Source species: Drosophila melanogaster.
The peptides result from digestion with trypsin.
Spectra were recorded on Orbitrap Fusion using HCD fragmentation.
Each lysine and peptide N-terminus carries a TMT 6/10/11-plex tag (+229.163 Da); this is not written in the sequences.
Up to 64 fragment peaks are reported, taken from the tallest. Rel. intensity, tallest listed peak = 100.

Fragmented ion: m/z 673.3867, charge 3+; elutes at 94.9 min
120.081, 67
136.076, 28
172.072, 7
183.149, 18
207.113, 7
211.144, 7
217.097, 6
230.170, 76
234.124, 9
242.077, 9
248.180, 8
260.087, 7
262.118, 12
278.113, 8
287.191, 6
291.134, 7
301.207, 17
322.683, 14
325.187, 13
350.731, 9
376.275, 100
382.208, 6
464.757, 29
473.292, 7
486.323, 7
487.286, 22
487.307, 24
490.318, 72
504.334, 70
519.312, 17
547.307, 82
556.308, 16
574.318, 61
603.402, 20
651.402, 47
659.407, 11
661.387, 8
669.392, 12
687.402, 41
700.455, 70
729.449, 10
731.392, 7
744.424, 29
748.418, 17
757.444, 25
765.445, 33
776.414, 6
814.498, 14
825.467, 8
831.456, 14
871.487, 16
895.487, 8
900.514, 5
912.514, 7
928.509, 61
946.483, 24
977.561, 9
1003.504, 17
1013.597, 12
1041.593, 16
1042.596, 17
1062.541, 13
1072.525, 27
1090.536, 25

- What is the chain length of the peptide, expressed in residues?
  14 residues long.

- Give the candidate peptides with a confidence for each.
  GPYPLNGIYNPINK
Confidence: 99%

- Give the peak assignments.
  m/z 376.275: y1
m/z 547.307: b3
m/z 230.170: cleaved tag
m/z 490.318: y2
m/z 700.455: y4
m/z 928.509: b7
m/z 136.076: imm(Y)
m/z 757.444: b5
m/z 603.402: y3
m/z 519.312: a3
m/z 1042.596: b8 13C
m/z 1041.593: b8
m/z 871.487: b6
m/z 814.498: y5
m/z 325.187: internal PLN
m/z 1013.597: a8
m/z 729.449: a5
m/z 350.731: y4 2+
m/z 977.561: y6
m/z 473.292: y2-NH3
m/z 287.191: b1
m/z 382.208: internal PLNG
m/z 900.514: a7